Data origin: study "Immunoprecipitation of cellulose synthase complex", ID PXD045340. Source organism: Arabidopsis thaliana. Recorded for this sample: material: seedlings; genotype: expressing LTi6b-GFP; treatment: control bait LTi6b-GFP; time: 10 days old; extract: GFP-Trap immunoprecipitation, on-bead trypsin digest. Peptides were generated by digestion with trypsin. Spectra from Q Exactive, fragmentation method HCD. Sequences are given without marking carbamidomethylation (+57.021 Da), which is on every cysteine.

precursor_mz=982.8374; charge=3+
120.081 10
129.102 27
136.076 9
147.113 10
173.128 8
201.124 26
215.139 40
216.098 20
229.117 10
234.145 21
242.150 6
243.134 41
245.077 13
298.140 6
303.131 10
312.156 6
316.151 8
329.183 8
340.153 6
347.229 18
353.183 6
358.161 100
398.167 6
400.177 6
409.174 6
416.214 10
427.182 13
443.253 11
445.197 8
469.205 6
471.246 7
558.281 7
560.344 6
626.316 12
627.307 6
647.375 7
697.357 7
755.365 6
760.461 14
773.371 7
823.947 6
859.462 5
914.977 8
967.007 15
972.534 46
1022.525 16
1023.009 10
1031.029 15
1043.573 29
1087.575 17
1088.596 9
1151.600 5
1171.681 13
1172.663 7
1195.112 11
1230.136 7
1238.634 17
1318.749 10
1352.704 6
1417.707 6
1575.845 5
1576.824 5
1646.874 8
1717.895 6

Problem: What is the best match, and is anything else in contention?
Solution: IEDLSSQIQSQAAEQFKAPDLSNVISK 0.99

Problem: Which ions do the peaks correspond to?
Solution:
  358.161 b3
  972.534 y9
  243.134 b2
  215.139 a2
  1043.573 y10
  129.102 y1-H2O
  201.124 int(LS)
  234.145 y2
  216.098 int(SQ)
  347.229 y3
  1087.575 y20^2+
  1238.634 y23^2+
  1022.525 y19-NH3^2+
  1031.029 y19^2+
  967.007 y18^2+
  760.461 y7
  245.077 int(ED)
  1171.681 y11
  626.316 int(PDLSNV)
  1195.112 y22^2+
  443.253 a4
  1318.749 y12
  229.117 int(DL)
  303.131 int(SSQ)
  120.081 immonium F
  147.113 y1
  416.214 int(LSSQ)
  329.183 int(SQI)
  173.128 int(LS-CO)
  1646.874 y15
  316.151 int(DLS)
  445.197 int(EDLS)
  914.977 y17-NH3^2+
  558.281 b5
  773.371 b7
  647.375 y6
  471.246 b4
  1230.136 y23-NH3^2+
  560.344 y5
  242.150 int(QI)
  755.365 b7-H2O
  627.307 b6-H2O
  823.947 y15^2+
  340.153 b3-H2O
  1717.895 y16
  298.140 int(DLS-H2O)
  1352.704 y25^2+
  1575.845 y14
  859.462 y16^2+
  1151.600 y21^2+

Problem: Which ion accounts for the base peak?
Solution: m/z 358.161 = b3; the first 3 residues (IED), charge 1+.